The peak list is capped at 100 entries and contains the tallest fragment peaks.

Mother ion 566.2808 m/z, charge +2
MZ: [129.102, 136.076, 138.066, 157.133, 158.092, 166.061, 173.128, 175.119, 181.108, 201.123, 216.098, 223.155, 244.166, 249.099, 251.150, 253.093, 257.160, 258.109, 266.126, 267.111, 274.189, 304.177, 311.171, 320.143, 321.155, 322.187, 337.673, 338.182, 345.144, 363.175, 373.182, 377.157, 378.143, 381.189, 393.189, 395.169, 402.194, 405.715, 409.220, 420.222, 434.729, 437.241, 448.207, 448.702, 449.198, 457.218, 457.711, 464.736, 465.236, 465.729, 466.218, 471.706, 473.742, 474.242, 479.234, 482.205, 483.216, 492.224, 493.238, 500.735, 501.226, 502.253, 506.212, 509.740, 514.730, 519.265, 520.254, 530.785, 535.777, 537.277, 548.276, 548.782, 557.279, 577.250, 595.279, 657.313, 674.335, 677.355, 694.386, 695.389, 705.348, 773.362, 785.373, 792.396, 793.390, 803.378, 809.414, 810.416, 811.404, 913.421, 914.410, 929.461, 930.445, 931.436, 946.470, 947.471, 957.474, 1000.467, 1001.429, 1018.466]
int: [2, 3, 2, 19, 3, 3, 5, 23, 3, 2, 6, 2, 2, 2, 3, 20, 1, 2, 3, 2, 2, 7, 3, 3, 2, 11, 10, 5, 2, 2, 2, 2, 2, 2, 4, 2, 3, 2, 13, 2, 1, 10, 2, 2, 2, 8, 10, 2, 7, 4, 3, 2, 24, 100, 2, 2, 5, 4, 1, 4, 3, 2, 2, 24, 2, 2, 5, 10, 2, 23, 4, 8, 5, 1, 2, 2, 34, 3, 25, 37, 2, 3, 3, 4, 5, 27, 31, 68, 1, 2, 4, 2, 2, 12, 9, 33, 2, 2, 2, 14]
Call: LSQEHQAYR
Estimated confidence: almost certain, 99%
Formula: C48H74N16O16
Monoisotopic mass: 1130.5469 Da
Precursor error: +0.2 ppm
Backbone bonds with an ion: 8 of 8
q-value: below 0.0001
From protein: Bis(5'-nucleosyl)-tetraphosphatase [asymmetrical] (Nudt2, P56380)
Residues: 107-115
Observed mass: 1130.547 Da
Explained peaks:
674.335: y5
803.378: y6
509.740: y8^2
175.119: y1
537.277: y4
1018.466: y8
409.220: y3
931.436: y7
337.673: y5^2
457.711: y7-17^2
457.218: y7-18^2
173.128: a2
338.182: y2
557.279: prec-18^2
520.254: y4-17
500.735: y8-18^2
393.189: y6-18^2
914.410: y7-17
158.092: y1-17
402.194: y6^2
311.171: b3-18
501.226: y8-17^2
466.218: y7^2
136.076: Imm-Y
785.373: y6-18
395.169: int. QEH
519.265: y4-18
321.155: y2-17
657.313: y5-17
201.123: b2
595.279: b5
1000.467: y8-18
377.157: int. QEH-18
913.421: y7-18
Looks chimeric with: AIHDKEYVR, 2+, precursor 565.80. Ions: y2 274.189, b3 322.187, y5 694.386, y6 809.414, y7 946.470

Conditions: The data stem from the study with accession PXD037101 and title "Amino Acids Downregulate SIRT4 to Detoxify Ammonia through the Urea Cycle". This one is from Mus musculus. Recorded for this sample: material: liver; extract: carbamyl-lysine peptide immunoenrichment. Protein digestion was performed with trypsin. Instrument and fragmentation method: Orbitrap Fusion Lumos, HCD.